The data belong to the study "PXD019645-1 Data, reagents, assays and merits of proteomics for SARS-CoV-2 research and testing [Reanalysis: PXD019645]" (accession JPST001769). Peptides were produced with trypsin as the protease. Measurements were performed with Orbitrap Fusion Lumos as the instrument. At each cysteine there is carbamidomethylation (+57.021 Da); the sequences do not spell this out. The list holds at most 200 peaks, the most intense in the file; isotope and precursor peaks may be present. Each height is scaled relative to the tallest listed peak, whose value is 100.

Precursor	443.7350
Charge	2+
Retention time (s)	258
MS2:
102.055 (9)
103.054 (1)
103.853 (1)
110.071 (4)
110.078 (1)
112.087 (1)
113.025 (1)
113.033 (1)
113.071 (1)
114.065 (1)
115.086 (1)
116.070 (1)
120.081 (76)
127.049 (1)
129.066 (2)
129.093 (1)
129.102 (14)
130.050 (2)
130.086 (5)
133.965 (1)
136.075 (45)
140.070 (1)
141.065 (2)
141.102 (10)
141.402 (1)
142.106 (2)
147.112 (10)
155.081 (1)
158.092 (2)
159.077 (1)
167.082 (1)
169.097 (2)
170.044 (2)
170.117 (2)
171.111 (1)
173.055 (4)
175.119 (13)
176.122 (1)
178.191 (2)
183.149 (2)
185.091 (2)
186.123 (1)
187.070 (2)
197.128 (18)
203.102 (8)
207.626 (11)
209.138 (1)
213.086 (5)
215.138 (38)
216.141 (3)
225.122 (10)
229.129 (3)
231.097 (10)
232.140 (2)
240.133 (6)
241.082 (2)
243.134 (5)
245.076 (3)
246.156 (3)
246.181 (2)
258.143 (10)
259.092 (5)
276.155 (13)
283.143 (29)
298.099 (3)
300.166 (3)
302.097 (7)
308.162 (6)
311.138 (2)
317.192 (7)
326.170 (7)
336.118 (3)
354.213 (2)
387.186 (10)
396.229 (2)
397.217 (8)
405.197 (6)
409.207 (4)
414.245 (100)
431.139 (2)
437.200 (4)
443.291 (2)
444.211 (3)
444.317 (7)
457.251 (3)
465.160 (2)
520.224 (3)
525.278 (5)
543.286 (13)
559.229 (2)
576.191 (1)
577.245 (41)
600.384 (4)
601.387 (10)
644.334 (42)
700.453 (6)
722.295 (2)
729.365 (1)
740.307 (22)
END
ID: ELTEPAAR
Reliability: 99%
PTMs: none
Chemical formula: C37H63N11O14
Calculated mass: 885.4556 Da
Bonds covered: 6 of 7
Order not fixed by the main ion series: E1-L2
Fragment matches:
- 175.119: y1
- 246.156: y2
- 317.192: y3
- 414.245: y4
- 207.626: y4^2
- 543.286: y5
- 644.334: y6
- 243.134: b2
- 158.092: y1-NH3
- 229.129: y2-NH3
- 300.166: y3-NH3
- 397.217: y4-NH3
- 525.278: y5-H2O
- 225.122: b2-H2O
- 326.170: b3-H2O
- 102.055: a1
- 215.138: a2
- 240.133: internal-PAA
- 112.087: imm R-NH3
- 176.122: y1 iso1
- 216.141: a2 iso1